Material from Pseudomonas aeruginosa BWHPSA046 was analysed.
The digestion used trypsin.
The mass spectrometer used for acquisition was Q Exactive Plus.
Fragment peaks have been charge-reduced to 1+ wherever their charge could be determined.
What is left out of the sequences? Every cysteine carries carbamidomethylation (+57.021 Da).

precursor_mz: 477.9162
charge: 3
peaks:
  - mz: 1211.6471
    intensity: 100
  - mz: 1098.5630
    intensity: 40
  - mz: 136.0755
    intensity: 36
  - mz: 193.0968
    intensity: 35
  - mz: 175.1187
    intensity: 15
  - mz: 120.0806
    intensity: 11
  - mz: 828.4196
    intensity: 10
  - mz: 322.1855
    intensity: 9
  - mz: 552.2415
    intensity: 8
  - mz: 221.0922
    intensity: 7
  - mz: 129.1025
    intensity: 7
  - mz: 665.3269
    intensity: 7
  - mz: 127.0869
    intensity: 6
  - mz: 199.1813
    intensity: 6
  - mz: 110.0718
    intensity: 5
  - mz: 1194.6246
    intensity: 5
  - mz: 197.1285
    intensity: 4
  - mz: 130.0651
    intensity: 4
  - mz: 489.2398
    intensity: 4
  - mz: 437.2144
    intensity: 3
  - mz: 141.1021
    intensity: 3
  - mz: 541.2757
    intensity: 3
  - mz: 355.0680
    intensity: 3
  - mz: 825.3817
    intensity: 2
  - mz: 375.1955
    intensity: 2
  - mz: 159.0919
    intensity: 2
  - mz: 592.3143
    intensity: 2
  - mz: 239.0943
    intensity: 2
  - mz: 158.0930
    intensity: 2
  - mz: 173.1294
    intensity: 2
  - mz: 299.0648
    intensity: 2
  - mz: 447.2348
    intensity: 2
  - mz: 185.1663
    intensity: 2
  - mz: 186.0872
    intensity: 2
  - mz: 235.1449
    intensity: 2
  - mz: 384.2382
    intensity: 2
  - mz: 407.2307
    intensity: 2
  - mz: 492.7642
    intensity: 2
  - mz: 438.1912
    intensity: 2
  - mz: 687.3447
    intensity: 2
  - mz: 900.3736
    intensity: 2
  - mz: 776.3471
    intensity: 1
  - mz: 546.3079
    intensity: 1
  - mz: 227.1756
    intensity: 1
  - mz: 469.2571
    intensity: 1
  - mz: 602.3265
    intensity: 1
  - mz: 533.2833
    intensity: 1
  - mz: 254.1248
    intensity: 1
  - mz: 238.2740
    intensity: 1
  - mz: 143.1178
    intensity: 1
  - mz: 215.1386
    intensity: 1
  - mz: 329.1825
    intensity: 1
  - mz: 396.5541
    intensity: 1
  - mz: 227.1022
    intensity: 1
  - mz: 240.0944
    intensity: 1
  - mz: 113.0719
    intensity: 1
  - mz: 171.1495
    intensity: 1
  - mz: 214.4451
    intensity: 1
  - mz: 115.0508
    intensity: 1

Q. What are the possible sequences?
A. GYLNRPELNAER
Assignment confidence: very strong
Alternatives: n/a

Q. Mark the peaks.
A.
- 175.1187: y1
- 375.1955: y3
- 489.2398: y4
- 602.3265: y5
- 828.4196: y7
- 492.7642: y8^2
- 1098.5630: y9
- 1211.6471: y10
- 221.0922: b2
- 158.0930: y1-NH3
- 541.2757: y9-NH3^2
- 1194.6246: y10-NH3
- 193.0968: a2
- 186.0872: internal NA
- 227.1022: internal PE
- 136.0755: immonium Y

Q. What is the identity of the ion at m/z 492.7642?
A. The peak at m/z 492.7642 is the ion y8^2, which here means the last 8 residues (RPELNAER), charge 2+.

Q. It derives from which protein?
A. Dimodular nonribosomal peptide synthase (dhbF_1, A0A2R4KQL0), residues 801 to 812; it is shared, with other genes numbering 10.

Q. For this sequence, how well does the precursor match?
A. Theoretical m/z = 477.9162, thus error = +0.1 ppm.

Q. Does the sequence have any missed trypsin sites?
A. None present.